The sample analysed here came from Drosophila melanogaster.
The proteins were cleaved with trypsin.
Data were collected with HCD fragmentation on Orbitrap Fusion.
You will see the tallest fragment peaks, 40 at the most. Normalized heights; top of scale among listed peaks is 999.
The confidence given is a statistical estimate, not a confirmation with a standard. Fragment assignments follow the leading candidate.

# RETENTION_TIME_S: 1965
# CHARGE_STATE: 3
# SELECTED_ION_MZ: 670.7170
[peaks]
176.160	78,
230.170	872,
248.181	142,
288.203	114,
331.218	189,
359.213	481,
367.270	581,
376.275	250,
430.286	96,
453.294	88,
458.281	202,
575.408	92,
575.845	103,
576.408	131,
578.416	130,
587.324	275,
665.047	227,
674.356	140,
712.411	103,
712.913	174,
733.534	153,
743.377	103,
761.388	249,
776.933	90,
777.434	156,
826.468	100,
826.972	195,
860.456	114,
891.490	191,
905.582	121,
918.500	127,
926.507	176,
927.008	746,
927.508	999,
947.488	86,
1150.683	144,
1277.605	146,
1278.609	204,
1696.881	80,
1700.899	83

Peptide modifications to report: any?
Yes. On the peptide: a TMT 6/10/11-plex tag on the N-terminus, a TMT 6/10/11-plex tag on K12 and a TMT 6/10/11-plex tag on K13.

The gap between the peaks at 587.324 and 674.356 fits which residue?
The gap equals 87.032 and corresponds to serine (S), which has a residue mass of 87.032.

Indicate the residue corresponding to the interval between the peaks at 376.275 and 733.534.
The gap amounts to 357.259; the matching residue is lysine (K) with a TMT 6/10/11-plex tag at residue mass 357.258.

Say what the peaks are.
- 230.170: cleaved tag
- 331.218: a1
- 359.213: b1
- 367.270: y2^2
- 376.275: y1
- 430.286: a2
- 453.294: y4^2
- 458.281: b2
- 575.845: y7^2
- 587.324: b3
- 665.047: parent-NH3^3
- 674.356: b4
- 712.411: y10^2
- 712.913: y10^2+i
- 733.534: y2
- 743.377: b5-H2O
- 761.388: b5
- 776.933: y11^2
- 777.434: y11^2+i
- 826.468: y12^2
- 826.972: y12^2+i
- 860.456: b6
- 905.582: y4
- 947.488: b7
- 1150.683: y7
- 1277.605: b11
- 1278.609: b11+i

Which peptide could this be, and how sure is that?
[TMT6plex]-EVESSVSSAGDK[TMT6plex]K[TMT6plex] (99%)

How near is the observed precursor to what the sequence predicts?
theoretical_mz=670.7156; error=+2.1 ppm.

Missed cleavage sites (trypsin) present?
Yes, 1: after K12.

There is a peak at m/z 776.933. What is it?
The annotation at m/z 776.933 is y11^2, which stands for the last 11 residues (ESSVSSAGDKK), charge 2+.